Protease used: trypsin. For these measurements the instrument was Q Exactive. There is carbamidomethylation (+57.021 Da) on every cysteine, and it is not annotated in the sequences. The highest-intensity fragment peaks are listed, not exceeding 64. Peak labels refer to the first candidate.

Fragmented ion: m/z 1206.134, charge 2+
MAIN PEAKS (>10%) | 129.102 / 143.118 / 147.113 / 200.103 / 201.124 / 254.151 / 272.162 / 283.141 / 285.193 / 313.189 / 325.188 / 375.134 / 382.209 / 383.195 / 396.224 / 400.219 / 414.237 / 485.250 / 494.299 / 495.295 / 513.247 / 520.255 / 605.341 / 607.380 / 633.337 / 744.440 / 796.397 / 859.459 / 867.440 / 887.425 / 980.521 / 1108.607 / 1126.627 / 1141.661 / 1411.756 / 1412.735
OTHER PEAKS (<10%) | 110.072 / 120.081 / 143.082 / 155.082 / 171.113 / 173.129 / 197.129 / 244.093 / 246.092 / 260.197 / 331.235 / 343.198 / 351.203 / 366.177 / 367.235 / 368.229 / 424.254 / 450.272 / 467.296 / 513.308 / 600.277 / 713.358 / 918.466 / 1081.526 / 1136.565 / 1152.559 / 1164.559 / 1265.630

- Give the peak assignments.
  H immonium at 110.072, y1-18 at 129.102, b2 at 143.082, y1 at 147.113, b3 at 200.103, internal-GIT-18 at 254.151, y2 at 260.197, internal-GIT at 272.162, a4 at 285.193, b4 at 313.189, y3 at 331.235, internal-AGIT at 343.198, internal-IDH at 366.177, internal-MNE at 375.134, internal-GLDP at 383.195, b5-18 at 396.224, b5 at 414.237, internal-HLYA at 485.250, y4 at 494.299, b6-18 at 495.295, b6 at 513.308, internal-PGIDH at 520.255, y5 at 607.380, internal-PGIDHL at 633.337, y6 at 744.440, y7 at 859.459, b9 at 887.425, y10-18 at 1108.607, y10 at 1126.627, y13 at 1411.756

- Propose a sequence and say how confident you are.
    AAGITVMNEIGLDPGIDHLYAIK [99%]